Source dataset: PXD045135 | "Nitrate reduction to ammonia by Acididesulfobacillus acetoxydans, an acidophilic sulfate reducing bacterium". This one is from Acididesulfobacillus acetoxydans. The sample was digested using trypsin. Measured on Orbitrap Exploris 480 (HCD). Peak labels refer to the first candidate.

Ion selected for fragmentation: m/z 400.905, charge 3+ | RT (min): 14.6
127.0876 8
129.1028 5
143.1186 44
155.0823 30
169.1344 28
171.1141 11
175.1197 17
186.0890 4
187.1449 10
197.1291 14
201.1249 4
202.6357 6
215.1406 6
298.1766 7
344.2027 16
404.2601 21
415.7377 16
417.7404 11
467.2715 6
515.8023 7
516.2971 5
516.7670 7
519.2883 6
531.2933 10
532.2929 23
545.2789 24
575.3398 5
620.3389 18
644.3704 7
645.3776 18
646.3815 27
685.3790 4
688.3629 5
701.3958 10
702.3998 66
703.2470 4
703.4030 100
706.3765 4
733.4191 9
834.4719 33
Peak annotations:
mz,ion
404.2601,y(3) +TRK
202.6357,y(3) 2+
519.2883,y(4) +D
620.3389,y(5) +T
733.4191,y(6) +I
834.4719,y(7) +T
417.7404,y(7) 2+
467.2715,y(8) 2+ +V
515.8023,y(9) 2+ +P
344.2027,y(9) 3+
171.1141,b(2) +GL
129.1028,y(1)-H2O
143.1186,a(2)
298.1766,internal PVT
ID: GLPVTITDTRK, almost certain, 99%
Formula: C52H93N15O17; Explained intensity: 31%; Cleavages seen: 7 of 10; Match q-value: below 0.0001; Protein match: Probable nicotinate-nucleotide pyrophosphorylase [carboxylating] (DEACI_0556, A0A8S0WE80); Residues: 122-132; Species: Acididesulfobacillus acetoxydans; Measured neutral mass: 1199.693 Da; Stretches of unproven order: G1-L2, T9-K11